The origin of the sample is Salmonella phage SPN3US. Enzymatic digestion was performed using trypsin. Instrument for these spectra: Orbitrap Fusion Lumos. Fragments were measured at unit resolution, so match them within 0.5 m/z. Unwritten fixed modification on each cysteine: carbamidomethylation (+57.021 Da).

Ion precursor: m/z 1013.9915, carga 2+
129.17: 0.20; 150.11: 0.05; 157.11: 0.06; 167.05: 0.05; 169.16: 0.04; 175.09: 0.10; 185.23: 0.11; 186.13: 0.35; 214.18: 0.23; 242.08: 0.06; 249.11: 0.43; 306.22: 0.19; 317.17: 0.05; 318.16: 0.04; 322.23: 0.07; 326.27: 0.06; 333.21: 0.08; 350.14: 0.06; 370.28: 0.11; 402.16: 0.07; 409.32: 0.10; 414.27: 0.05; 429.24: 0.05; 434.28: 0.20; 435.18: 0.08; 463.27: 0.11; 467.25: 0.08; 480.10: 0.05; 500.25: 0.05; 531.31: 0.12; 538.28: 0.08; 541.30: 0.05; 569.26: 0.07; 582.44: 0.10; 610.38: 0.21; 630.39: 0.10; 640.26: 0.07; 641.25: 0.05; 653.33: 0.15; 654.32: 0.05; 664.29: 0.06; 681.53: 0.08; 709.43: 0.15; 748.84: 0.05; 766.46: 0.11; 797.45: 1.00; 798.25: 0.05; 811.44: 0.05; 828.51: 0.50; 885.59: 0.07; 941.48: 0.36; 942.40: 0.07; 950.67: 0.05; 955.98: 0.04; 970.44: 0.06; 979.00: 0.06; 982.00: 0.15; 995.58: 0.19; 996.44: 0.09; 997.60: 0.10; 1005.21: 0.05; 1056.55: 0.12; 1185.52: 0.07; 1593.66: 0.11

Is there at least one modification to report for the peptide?
Yes. Modification list: oxidation on M2.

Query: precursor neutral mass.
2025.968 Da, where the mass equals 2 times (m/z − 1.00728).

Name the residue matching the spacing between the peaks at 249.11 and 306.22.
They sit 57.11 apart, and that matches glycine (G) (residue mass 57.02).

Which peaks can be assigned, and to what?
y1-H2O = 157.11, y1 = 175.09, b2 = 249.11, b3 = 306.22, y3 = 402.16, b4 = 434.28, y4 or b5 = 531.31, b6-H2O = 610.38, b7-H2O = 709.43, y14 2+ = 797.45, y7-NH3 = 811.44, y7 = 828.51, y8 = 941.48, y8 iso1 = 942.40, prec-H2O 2+ = 1005.21, y9 = 1056.55, y10 = 1185.52, y14 = 1593.66

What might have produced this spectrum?
TM[+15.9949]GKPPVDEDIPAEEQVR [good]; or TM[+15.9949]GKPPVDDEIPAEEQVR [speculative]
More than one sequence is compatible with the scan.

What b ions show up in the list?
b2, b3 and b4.